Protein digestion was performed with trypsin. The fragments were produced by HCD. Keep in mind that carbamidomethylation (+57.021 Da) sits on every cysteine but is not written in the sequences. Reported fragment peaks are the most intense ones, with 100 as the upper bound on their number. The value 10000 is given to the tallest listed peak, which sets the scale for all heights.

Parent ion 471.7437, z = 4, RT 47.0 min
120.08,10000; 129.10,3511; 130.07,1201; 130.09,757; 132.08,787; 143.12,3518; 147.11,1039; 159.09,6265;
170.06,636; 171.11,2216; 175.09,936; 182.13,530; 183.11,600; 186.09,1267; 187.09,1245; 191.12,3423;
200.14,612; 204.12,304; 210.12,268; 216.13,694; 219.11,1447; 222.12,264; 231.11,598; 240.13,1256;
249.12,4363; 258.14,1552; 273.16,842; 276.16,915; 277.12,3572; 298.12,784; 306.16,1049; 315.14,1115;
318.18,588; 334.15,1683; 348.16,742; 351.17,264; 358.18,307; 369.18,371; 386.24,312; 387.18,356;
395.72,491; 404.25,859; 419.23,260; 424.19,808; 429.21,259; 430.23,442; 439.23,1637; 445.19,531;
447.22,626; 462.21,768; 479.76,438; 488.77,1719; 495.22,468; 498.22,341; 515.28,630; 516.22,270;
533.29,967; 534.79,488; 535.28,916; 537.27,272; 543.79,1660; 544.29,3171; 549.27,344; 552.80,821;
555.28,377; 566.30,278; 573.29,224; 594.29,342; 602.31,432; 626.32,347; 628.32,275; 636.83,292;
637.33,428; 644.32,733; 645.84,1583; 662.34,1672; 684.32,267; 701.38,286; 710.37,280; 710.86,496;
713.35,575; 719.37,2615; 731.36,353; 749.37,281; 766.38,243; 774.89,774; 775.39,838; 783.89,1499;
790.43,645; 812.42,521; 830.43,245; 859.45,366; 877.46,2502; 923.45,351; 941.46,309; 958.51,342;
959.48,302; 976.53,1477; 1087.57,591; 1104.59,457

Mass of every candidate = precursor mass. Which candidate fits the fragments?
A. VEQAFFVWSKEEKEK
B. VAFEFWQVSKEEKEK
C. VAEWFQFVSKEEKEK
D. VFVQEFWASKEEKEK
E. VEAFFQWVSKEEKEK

The answer is B. b and y ions that find a matching peak: 9 for A, 20 for B, 12 for C, 9 for D and 15 for E.

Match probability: 0.99
Peak identities: 120.08 = Imm-F, 129.10 = y1-H2O, 130.09 = y1-NH3, 143.12 = a2, 147.11 = y1, 159.09 = Imm-W, 171.11 = b2, 191.12 = internal-AF-CO, 216.13 = internal-SK, 219.11 = internal-AF, 249.12 = internal-FE-CO, 258.14 = y2-H2O, 276.16 = y2, 277.12 = internal-FE, 306.16 = internal-FW-CO, 315.14 = internal-WQ, 318.18 = b3, 334.15 = internal-FW, 348.16 = internal-AFE, 369.18 = internal-KEE-H2O, 386.24 = y3-H2O, 387.18 = internal-KEE, 395.72 = y6(2+), 404.25 = y3, 419.23 = a4, 424.19 = internal-FEF, 429.21 = b4-H2O, 430.23 = y7-H2O(2+), 439.23 = y7(2+), 447.22 = b4, 462.21 = internal-FWQ, 479.76 = y8-H2O(2+), 488.77 = y8(2+), 495.22 = internal-AFEF, 515.28 = y4-H2O, 533.29 = y4, 543.79 = y9-H2O(2+), 544.29 = y9-NH3(2+), 552.80 = y9(2+), 566.30 = a5, 594.29 = b5, 636.83 = y10-H2O(2+), 637.33 = y10-NH3(2+), 644.32 = y5-H2O, 645.84 = y10(2+), 662.34 = y5, 710.37 = y11-H2O(2+), 710.86 = y11-NH3(2+), 719.37 = y11(2+), 774.89 = y12-H2O(2+), 775.39 = y12-H2O(2+) isotope, 783.89 = y12(2+), 790.43 = y6, 859.45 = y7-H2O, 877.46 = y7, 976.53 = y8, 1087.57 = y9-NH3, 1104.59 = y9